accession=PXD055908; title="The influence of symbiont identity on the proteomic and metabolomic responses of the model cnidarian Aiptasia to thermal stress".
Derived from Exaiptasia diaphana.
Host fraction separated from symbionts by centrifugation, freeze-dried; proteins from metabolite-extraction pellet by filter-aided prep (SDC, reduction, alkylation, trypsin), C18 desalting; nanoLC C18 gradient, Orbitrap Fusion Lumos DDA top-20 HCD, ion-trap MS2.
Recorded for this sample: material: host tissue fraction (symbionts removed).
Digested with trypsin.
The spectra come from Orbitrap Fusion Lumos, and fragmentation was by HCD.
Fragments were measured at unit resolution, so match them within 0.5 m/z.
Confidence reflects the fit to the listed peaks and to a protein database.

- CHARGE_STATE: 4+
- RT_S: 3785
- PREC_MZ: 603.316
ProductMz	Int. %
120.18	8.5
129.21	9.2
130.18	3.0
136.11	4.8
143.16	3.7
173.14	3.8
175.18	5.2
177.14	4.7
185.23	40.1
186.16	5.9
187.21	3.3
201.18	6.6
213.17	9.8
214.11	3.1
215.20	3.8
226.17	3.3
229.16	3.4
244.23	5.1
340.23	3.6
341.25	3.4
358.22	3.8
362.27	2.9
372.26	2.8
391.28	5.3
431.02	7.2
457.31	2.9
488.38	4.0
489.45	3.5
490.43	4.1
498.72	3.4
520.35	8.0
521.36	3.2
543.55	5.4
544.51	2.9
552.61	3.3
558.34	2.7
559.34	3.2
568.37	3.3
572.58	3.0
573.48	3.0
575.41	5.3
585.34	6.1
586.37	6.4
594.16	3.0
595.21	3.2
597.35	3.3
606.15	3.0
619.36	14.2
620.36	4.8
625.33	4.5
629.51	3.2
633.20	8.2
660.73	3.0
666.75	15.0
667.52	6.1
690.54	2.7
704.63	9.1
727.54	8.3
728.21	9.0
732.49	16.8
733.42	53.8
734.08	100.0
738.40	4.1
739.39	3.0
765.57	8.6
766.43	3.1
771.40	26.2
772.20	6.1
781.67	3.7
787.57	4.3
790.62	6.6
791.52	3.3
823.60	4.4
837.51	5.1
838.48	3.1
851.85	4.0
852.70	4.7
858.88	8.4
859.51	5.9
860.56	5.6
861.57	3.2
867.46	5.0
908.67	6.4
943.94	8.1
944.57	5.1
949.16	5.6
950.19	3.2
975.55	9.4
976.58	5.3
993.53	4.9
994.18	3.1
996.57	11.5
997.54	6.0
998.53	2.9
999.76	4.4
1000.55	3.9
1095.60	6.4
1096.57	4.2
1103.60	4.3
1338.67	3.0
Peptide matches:
- VISLTH[Carbamidomethyl]ELEEVQDKLVESER	70%
- [Carbamidomethyl]-VISLTHELEEVQDKLVESER	15%
- something unlisted	15%
These differ only in where the modification sits.
Protein match: Uncharacterized protein (A0A913XA20); Residues: 1481-1500
Fragment annotation (best match): 175.18 y1; 391.28 y3; 520.35 y4; 619.36 y5; 732.49 y6; 975.55 y8; 1103.60 y9; 787.57 y13++; 949.16 y15++; 633.20 y15+++; 704.63 y17+++; 733.42 y18+++; 771.40 y19+++; 213.17 b2; 837.51 b7; 727.54 y18-H2O+++; 185.23 a2; 666.75 y16+++ or y11++; 521.36 y4 iso1; 620.36 y5 iso1; 838.48 b7 iso1; 976.58 y8 iso1